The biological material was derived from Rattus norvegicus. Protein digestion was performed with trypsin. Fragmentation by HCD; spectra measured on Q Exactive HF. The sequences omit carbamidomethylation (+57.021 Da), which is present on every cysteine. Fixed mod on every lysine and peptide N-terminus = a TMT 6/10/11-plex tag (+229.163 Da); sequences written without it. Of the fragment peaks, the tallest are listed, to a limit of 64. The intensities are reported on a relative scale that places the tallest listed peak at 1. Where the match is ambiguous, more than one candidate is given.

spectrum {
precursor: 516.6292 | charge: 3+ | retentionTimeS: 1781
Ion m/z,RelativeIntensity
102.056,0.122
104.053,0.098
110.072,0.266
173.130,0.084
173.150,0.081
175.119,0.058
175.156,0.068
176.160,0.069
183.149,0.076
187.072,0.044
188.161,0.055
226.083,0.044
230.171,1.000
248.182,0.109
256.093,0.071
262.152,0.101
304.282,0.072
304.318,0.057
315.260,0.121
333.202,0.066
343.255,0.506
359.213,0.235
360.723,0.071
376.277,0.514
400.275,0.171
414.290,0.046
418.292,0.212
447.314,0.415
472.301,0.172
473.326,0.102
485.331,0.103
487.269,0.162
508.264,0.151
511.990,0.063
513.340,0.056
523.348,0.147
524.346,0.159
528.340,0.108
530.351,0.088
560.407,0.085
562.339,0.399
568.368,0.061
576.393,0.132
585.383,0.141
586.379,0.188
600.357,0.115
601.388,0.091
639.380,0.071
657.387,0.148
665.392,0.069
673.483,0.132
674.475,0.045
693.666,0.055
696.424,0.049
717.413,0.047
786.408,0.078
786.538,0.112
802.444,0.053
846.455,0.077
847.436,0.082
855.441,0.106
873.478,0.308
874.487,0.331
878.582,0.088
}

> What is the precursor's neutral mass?
It comes to 1546.866 Da, via (m/z − 1.00728) × 3.

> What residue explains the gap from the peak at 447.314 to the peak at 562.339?
Peak-to-peak difference 115.025; matches aspartate (D), residue mass 115.027.

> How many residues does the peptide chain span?
The peptide has 10 residues.

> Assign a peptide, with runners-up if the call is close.
EQLGESIDAK
Match confidence: secure
Competing matches: nothing close

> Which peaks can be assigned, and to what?
whole tag	230.171
y1	376.277
y2	447.314
y3	562.339
y6-NH3	874.487
y6-H2O	873.478
b1	359.213
b2	487.269
b4	657.387
imm E	102.056
b3	600.357
b6-H2O	855.441
b5	786.408

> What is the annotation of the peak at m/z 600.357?
Ion: b3. m/z: 600.357. Corresponds to the first 3 residues (EQL), charge 1+.

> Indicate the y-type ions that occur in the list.
y1, y2 and y3.